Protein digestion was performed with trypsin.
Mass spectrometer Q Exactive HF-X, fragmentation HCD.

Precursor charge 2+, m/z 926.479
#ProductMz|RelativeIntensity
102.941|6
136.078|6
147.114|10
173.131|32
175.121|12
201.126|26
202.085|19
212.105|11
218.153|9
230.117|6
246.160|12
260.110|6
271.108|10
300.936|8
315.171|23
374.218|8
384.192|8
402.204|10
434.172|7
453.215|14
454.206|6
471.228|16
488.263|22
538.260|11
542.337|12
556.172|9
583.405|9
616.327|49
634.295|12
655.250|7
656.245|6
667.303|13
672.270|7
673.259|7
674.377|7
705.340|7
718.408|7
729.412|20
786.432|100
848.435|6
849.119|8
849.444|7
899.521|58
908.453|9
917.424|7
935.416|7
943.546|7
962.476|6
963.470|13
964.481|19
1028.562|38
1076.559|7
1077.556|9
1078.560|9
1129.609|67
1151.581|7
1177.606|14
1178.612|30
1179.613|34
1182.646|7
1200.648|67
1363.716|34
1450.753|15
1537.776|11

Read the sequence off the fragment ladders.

The 2+ precursor ion, m/z 926.479, has neutral mass 1850.943 Da.

y series read C-terminus first; origin at water plus a proton (19.018):
y1 175.121: +156.103 = R
y2 246.160: +71.039 = A
y3 374.218: +128.058 = Q
y4 488.263: +114.045 = N
y5 616.327: +128.064 = Q
y6 729.412: +113.085 = L/I
y7 786.432: +57.020 = G
y8 899.521: +113.089 = L/I
y9 1028.562: +129.041 = E
y10 1129.609: +101.047 = T
y11 1200.648: +71.039 = A
y12 1363.716: +163.068 = Y
y13 1450.753: +87.037 = S
y14 1537.776: +87.023 = S
What is left from the last y ion to MH+: 314.17 = a gap that fits K + W (order open)

In the b series, reading runs from the N-terminus and begins at a proton (1.007):
b2 201.126: +200.119 = a gap that fits L/I + S, or T + V (order open)
b3 315.171: +114.045 = N
b4 402.204: +87.033 = S

Together the steps give <200.119>NSSYATELGLQNQAR, with each open stretch written as its mass. Read L as L or I.

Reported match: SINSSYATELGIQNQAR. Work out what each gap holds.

Gap 200.119 -> SI (200.116)
Peptide mass: 1850.912 Da (calculated).

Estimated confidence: almost certain
Fragment ions: Imm-Y = 136.078; a2+ = 173.131; y1+ = 175.121; b2+ = 201.126; NS internal = 202.085; y2+ = 246.160; b3+ = 315.171; y3+ = 374.218; b4-H2O+ = 384.192; b4+ = 402.204; b5-H2O+ = 471.228; y4+ = 488.263; y5+ = 616.327; b6-H2O+ = 634.295; y6+ = 729.412; y7+ = 786.432; y8+ = 899.521; b9-H2O+ = 935.416; y9+ = 1028.562; y10+ = 1129.609; y11-H2O+ = 1182.646; y11+ = 1200.648; y12+ = 1363.716; y13+ = 1450.753; y14+ = 1537.776